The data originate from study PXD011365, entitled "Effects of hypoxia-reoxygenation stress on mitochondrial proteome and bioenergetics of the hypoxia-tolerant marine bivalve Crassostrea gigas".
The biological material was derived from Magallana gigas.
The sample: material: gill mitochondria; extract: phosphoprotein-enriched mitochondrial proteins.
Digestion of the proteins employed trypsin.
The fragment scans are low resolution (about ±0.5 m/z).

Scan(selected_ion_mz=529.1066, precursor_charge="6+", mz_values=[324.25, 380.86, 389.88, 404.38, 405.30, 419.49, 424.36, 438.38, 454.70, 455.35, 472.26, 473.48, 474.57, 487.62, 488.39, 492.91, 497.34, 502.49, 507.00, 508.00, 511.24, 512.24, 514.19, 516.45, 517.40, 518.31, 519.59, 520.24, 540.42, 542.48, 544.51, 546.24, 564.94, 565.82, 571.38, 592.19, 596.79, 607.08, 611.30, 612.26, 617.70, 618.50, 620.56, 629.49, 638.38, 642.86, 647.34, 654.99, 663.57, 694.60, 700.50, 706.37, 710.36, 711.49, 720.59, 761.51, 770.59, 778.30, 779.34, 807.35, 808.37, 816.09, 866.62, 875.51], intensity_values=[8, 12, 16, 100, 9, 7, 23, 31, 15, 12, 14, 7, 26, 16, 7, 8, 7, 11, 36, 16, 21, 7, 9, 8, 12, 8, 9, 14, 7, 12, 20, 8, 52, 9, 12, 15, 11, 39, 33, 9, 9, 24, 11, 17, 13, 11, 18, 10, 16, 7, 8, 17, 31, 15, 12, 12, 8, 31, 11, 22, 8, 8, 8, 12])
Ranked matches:
* TTGIVLDSGDGVSHTVPIYEGYALPHAIMR - 90%
Formula: C141H221N37O44S; Error: +1.4 ppm; Explained intensity: 14%; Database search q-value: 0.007
What each peak is:
b5 or y4-H2O 472.26
y10²⁺ 564.94
y16³⁺ 611.30
b7 700.50
y6-H2O 706.37
b16²⁺ 770.59
b18²⁺ 875.51